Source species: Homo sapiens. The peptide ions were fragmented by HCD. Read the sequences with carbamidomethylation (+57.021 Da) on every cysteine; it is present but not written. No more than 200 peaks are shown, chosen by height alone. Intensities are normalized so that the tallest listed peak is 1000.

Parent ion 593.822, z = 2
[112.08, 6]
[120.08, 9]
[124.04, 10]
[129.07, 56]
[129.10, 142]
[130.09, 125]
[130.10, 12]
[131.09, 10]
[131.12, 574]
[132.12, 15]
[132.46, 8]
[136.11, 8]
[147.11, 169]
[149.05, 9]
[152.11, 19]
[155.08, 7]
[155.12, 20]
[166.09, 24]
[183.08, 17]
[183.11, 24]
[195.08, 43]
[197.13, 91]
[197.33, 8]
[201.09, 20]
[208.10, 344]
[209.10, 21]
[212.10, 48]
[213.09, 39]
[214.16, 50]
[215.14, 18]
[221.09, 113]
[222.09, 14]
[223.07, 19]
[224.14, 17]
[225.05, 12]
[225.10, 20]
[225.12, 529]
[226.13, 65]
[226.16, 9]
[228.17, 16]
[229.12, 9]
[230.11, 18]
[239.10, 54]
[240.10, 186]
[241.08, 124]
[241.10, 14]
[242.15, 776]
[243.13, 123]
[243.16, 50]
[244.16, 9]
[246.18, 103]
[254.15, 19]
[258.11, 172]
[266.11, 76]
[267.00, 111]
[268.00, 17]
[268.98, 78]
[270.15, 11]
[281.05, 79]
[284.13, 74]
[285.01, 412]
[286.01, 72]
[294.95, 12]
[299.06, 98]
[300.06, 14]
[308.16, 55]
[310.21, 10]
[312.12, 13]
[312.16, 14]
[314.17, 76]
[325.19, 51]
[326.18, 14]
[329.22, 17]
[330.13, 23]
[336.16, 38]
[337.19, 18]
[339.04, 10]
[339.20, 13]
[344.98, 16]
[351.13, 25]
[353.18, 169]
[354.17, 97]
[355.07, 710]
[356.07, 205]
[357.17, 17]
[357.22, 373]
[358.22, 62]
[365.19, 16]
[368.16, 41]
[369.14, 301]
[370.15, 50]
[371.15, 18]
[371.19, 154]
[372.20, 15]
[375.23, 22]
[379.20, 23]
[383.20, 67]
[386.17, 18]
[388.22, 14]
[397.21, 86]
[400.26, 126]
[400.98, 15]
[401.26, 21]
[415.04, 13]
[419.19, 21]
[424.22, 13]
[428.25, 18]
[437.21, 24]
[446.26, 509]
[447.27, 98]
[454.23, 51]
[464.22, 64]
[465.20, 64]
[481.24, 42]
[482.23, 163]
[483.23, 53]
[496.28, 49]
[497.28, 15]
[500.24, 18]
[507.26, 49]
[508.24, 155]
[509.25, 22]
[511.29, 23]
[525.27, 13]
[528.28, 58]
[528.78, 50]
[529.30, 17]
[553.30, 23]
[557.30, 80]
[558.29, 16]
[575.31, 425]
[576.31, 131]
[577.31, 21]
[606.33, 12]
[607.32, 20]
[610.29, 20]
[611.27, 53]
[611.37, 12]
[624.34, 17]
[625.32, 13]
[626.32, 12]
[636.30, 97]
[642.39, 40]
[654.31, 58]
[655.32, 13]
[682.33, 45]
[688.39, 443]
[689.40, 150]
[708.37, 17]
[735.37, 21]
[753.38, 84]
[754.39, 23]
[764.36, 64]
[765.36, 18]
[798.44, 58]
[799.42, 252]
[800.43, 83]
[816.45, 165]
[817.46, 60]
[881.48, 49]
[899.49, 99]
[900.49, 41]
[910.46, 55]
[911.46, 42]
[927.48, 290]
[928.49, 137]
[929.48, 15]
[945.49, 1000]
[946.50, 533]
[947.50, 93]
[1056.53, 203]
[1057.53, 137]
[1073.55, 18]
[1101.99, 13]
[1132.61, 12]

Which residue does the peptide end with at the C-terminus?
It is lysine (K).

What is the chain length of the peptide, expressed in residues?
Peptide length = 10 residues.

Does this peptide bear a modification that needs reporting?
Yes. The peptide carries the following: deamidation on Q6.

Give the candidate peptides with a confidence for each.
QLEQLQ[+0.9840]AEVK
Probability: 99%
Not ruled out: none close

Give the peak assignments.
147.11 -> y1, 246.18 -> y2, 375.23 -> y3, 446.26 -> y4, 575.31 -> y5, 688.39 -> y6, 816.45 -> y7, 945.49 -> y8, 242.15 -> b2, 371.19 -> b3, 129.10 -> y1-H2O, 130.09 -> y1-NH3, 228.17 -> y2-H2O, 357.22 -> y3-H2O, 428.25 -> y4-H2O, 557.30 -> y5-H2O, 798.44 -> y7-H2O, 799.42 -> y7-NH3, 927.48 -> y8-H2O, 224.14 -> b2-H2O, 225.12 -> b2-NH3, 353.18 -> b3-H2O, 354.17 -> b3-NH3, 481.24 -> b4-H2O, 482.23 -> b4-NH3, 214.16 -> a2, 201.09 -> internal-Q[+0.9840]A, 215.14 -> internal-LE-CO, 229.12 -> internal-EV, 230.11 -> internal-EQ-CO, 240.10 -> internal-EQ-H2O, 243.13 -> internal-LE, 258.11 -> internal-EQ, 312.12 -> internal-Q[+0.9840]AE-H2O, 314.17 -> internal-LQ[+0.9840]A, 330.13 -> internal-Q[+0.9840]AE, 500.24 -> internal-EQLQ[+0.9840], 131.09 -> y1-NH3 isotope, 226.13 -> b2-NH3 isotope, 241.10 -> internal-EQ-H2O isotope, 243.16 -> b2 isotope, 244.16 -> b2 2nd isotope, 358.22 -> y3-H2O isotope, 372.20 -> b3 isotope, 447.27 -> y4 isotope, 483.23 -> b4-NH3 isotope, 576.31 -> y5 isotope, 577.31 -> y5 2nd isotope, 689.40 -> y6 isotope, 800.43 -> y7-NH3 isotope, 817.46 -> y7 isotope, 928.49 -> y8-H2O isotope, 946.50 -> y8 isotope, 947.50 -> y8 2nd isotope

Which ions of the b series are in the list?
b2 and b3.